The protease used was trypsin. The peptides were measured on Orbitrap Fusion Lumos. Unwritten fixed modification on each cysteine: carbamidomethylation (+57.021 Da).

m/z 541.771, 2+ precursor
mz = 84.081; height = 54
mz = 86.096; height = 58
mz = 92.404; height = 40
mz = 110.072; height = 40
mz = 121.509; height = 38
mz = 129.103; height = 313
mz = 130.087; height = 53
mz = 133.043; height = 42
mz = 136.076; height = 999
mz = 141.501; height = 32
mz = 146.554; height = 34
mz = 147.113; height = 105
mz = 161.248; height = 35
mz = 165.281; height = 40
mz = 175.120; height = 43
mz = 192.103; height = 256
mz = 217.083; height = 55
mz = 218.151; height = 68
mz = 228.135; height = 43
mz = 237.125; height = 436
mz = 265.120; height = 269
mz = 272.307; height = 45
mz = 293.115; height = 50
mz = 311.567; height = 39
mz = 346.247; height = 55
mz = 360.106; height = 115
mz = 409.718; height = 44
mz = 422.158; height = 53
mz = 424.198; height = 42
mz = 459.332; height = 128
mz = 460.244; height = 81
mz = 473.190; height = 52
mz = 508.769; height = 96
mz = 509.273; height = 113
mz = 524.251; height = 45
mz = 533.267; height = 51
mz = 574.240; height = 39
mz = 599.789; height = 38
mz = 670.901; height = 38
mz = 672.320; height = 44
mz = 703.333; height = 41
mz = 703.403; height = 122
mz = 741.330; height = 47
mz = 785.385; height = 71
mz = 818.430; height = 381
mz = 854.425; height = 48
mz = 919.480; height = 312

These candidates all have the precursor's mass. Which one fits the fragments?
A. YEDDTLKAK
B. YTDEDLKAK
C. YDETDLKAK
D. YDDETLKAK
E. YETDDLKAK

Choice B (YTDEDLKAK).

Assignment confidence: 99%
Fragment matches: 84.081: imm. K-NH3 | 86.096: imm. L/I | 129.103: y1-H2O | 130.087: y1-NH3 | 136.076: imm. Y | 147.113: y1 | 217.083: int(TD) | 218.151: y2 | 237.125: a2 | 265.120: b2 | 346.247: y3 | 360.106: int(DED) | 409.718: y7++ | 424.198: b7-H2O++ | 459.332: y4 | 460.244: y8++ | 473.190: int(DEDL) | 533.267: prec-NH3++ | 703.403: y6 | 818.430: y7 | 919.480: y8